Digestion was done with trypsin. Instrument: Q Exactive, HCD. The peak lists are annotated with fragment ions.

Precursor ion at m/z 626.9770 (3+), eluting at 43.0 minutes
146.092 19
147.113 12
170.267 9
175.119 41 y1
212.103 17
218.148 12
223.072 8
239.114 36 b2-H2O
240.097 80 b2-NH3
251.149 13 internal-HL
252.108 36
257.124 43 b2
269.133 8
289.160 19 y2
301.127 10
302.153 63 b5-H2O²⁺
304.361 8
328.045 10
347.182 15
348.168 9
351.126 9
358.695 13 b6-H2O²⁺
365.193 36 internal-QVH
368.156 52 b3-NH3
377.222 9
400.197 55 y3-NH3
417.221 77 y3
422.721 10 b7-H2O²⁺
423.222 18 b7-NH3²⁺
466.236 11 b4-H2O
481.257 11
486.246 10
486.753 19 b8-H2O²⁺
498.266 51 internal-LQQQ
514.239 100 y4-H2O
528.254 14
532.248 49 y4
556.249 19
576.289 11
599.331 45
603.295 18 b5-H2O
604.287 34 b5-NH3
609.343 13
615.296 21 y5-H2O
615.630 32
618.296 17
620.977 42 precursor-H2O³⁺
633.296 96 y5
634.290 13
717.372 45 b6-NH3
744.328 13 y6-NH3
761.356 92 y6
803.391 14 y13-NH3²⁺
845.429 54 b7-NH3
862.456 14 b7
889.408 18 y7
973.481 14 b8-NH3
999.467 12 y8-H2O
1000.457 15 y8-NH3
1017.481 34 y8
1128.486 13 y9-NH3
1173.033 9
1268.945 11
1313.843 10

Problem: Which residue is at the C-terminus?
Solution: Arginine, i.e. R.

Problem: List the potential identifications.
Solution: QQQVHLQQQQTDQNR
Certainty: very high, 99%

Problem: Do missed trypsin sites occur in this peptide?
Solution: None were missed.

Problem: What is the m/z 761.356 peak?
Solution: The ion observed at m/z 761.356 is y6. It represents the last 6 residues (QTDQNR), charge 1+.

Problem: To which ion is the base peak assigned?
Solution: The signal at m/z 514.239 corresponds to y4-H2O, namely the last 4 residues (DQNR), charge 1+ after loss of water.